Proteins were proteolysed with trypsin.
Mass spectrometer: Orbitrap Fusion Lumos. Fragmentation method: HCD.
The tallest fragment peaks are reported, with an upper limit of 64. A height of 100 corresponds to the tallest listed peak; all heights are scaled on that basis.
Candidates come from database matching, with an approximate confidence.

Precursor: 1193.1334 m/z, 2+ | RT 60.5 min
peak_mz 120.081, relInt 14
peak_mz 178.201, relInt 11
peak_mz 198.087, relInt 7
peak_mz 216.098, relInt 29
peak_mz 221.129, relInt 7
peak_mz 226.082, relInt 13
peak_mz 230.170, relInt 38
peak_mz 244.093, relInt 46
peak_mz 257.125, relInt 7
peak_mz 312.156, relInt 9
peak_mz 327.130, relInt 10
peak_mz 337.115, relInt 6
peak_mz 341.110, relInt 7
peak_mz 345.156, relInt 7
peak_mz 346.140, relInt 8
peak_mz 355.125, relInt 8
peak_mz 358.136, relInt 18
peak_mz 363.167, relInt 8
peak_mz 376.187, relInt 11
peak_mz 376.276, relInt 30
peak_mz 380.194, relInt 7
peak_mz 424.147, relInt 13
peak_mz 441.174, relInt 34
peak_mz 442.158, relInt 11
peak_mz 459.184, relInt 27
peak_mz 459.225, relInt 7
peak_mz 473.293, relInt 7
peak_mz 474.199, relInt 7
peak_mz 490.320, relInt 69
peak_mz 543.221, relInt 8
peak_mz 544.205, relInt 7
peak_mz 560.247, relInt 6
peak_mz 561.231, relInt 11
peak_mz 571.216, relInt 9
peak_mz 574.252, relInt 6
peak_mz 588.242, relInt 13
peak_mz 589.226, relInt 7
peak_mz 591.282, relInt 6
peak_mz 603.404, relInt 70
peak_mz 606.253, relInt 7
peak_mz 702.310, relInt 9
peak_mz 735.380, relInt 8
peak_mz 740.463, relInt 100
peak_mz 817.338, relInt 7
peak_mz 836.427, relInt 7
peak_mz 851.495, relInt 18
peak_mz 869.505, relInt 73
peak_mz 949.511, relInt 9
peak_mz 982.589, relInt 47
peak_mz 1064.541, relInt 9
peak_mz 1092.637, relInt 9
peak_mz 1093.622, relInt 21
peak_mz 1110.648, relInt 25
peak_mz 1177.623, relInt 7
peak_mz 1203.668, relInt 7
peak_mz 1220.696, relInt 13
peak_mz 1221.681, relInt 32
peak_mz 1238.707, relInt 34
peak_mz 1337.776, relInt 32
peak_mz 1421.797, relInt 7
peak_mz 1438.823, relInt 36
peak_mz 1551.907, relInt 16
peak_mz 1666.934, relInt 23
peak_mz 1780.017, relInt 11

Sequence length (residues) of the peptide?
It contains 18 residues.

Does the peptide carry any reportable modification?
Yes. To be listed: a TMT 6/10/11-plex tag on K18.

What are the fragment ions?
740.463 y4
869.505 y5
603.404 y3
490.320 y2
982.589 y6
244.093 b2
230.170 cleaved tag
1438.823 y10
1238.707 y8
441.174 b4-H2O
1221.681 y8-NH3
1337.776 y9
376.276 y1
216.098 a2
459.184 b4
1110.648 y7
1666.934 y12
1093.622 y7-NH3
358.136 b3
851.495 y5-H2O
1551.907 y11
120.081 immonium F
1220.696 y8-H2O
226.082 b2-H2O
588.242 b5-H2O
376.187 int FLD
1780.017 y13
442.158 b4-NH3
1092.637 y7-H2O
702.310 b6-NH3
363.167 int NTF
257.125 int QQ
380.194 int IEH
345.156 int NTF-H2O
817.338 b7-NH3
341.110 b3-NH3
1421.797 y10-NH3
589.226 b5-NH3
606.253 b5
473.293 y2-NH3

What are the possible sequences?
NENTFLDLTVQQIEHLNK[TMT6plex] (confident, 99%)

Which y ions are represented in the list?
y1, y2, y3, y4, y5, y6, y7, y8, y9, y10, y11, y12 and y13.

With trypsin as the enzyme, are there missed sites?
Count: 0.

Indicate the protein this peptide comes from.
UTP--glucose-1-phosphate uridylyltransferase (Ugp2, Q91ZJ5), residues 134 to 151.